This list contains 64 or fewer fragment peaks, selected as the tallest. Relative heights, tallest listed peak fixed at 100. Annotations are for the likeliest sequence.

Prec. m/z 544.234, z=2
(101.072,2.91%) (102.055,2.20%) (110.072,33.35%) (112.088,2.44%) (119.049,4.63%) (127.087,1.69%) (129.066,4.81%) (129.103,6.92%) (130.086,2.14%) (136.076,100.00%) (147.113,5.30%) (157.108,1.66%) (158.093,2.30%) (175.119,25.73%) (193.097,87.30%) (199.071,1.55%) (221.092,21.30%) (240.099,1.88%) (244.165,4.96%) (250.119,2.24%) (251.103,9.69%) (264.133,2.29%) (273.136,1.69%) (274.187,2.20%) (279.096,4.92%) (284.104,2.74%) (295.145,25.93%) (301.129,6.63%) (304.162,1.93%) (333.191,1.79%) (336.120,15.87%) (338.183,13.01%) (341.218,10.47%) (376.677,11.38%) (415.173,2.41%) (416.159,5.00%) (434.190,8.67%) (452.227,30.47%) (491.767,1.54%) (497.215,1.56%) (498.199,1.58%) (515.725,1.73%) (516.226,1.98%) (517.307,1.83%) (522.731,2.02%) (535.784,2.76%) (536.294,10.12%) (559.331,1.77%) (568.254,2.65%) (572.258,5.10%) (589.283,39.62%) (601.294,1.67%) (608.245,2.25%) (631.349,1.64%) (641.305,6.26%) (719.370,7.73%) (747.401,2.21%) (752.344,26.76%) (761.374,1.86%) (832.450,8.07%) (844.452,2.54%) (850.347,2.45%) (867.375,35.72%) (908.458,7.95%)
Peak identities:
110.072 → immonium H
112.088 → immonium R-NH3
136.076 → immonium Y
157.108 → y1-H2O
158.093 → y1-NH3
175.119 → y1
193.097 → a2
221.092 → b2
251.103 → int(YD-CO)
273.136 → int(YH-CO)
279.096 → int(YD)
295.145 → y4 2+
301.129 → int(YH)
336.120 → b3
338.183 → y2
376.677 → y5 2+
415.173 → int(YHN)
416.159 → int(DYH)
434.190 → y6 2+
452.227 → y3
515.725 → y7 2+
516.226 → y7 2+ isotope
572.258 → y4-NH3
589.283 → y4
752.344 → y5
850.347 → y6-NH3
867.375 → y6
Suggested sequence: GYDYHNYR - 99%
Modified residues: none
Explained intensity: 80%
Protein: Heterogeneous nuclear ribonucleoprotein Q (SYNCRIP, O60506)
Location: 471-478
Protein's organism: Homo sapiens
Peptide ends: one end was not made by the enzyme

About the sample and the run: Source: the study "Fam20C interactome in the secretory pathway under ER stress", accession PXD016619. This one is from Homo sapiens. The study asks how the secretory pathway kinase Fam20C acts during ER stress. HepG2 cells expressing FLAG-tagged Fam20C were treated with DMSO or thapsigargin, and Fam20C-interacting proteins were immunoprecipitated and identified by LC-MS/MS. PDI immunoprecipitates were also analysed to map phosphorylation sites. Experimental condition: strain: HepG2; material: cells; genotype: FLAG-tagged Fam20C overexpression; extract: anti-FLAG immunoprecipitation, in-gel digest. Proteolytic enzyme: trypsin. Acquisition details: instrument Q Exactive, fragmentation HCD.